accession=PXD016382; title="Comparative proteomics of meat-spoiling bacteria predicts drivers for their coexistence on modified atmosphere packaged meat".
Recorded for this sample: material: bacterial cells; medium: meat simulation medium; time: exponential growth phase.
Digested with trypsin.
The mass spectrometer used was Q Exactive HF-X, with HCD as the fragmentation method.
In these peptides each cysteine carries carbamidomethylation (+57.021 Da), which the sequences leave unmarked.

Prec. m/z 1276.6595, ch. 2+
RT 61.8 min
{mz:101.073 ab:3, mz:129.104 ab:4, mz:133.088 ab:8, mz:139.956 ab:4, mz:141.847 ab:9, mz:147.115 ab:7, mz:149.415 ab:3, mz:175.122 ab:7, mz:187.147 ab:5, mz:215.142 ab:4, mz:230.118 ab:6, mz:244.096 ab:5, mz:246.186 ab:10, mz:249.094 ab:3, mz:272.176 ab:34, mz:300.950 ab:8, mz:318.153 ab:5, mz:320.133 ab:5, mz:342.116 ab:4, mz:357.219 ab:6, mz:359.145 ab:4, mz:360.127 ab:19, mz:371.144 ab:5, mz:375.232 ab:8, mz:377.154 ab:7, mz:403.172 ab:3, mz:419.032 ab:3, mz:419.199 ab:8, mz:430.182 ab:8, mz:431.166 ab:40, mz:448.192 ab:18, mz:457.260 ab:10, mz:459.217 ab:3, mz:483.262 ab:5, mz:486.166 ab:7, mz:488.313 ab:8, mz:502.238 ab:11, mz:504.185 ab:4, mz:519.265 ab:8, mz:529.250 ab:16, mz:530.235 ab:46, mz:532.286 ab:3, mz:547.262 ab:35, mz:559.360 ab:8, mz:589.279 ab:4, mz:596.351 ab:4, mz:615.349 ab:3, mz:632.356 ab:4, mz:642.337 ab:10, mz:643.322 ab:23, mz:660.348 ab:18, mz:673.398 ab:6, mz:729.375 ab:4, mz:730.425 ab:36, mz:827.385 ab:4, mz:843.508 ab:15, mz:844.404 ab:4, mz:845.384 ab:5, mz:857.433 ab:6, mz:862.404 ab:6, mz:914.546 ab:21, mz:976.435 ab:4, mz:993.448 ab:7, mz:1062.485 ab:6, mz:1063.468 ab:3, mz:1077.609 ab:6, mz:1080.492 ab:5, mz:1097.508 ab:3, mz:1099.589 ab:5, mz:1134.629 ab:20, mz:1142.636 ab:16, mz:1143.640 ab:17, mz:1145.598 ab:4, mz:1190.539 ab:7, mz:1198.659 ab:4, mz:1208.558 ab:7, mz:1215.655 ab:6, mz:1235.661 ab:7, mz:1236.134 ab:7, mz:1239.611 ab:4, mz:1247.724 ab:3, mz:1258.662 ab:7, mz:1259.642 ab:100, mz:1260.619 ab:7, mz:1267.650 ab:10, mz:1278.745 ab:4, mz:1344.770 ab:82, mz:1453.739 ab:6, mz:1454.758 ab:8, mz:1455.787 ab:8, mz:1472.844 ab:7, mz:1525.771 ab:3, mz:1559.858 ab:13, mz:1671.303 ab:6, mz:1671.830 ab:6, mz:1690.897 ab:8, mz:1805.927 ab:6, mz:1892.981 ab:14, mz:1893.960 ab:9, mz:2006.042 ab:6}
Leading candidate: QTM(ox)AVISDMSQPLGYAIGNALEVK
Chance of being right: 99%
Modifications: oxidation on M3 | Elemental formula: C110H182N28O37S2 | Precursor error: +15.0 ppm | Intensity explained: 63% | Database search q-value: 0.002 | Precursor neutral mass: 2551.304 Da | Order taken from the database: Q1-T2
Assignments: 101.073: a1+, 129.104: y1-H2O+, 147.115: y1+, 230.118: b2+, 246.186: y2+, 249.094: internal-TM(ox), 318.153: internal-M(ox)AV, 320.133: internal-TM(ox)A, 357.219: y3-H2O+, 359.145: b3-H2O+, 360.127: b3-NH3+, 375.232: y3+, 377.154: b3+, 419.199: internal-TM(ox)AV, 430.182: b4-H2O+, 431.166: b4-NH3+, 448.192: b4+, 483.262: b5-CH4SO+, 488.313: y4+, 519.265: a5+, 529.250: b5-H2O+, 530.235: b5-NH3+, 547.262: b5+, 559.360: y5+, 596.351: b6-CH4SO+, 615.349: y12-H2O++, 632.356: a6+, 642.337: b6-H2O+, 643.322: b6-NH3+, 660.348: b6+, 673.398: y6+, 729.375: b7-H2O+, 730.425: y7+, 843.508: y8+, 844.404: b8-H2O+, 845.384: b8-NH3+, 862.404: b8+, 914.546: y9+, 976.435: b9-NH3+, 993.448: b9+, 1062.485: b10-H2O+, 1063.468: b10-NH3+, 1077.609: y10+, 1080.492: b10+, 1134.629: y11+, 1190.539: b11-H2O+, 1208.558: b11+, 1247.724: y12+, 1267.650: p-H2O++, 1344.770: y13+, 1455.787: y14-NH3+, 1472.844: y14+, 1559.858: y15+, 1690.897: y16+, 1805.927: y17+, 1892.981: y18+, 2006.042: y19+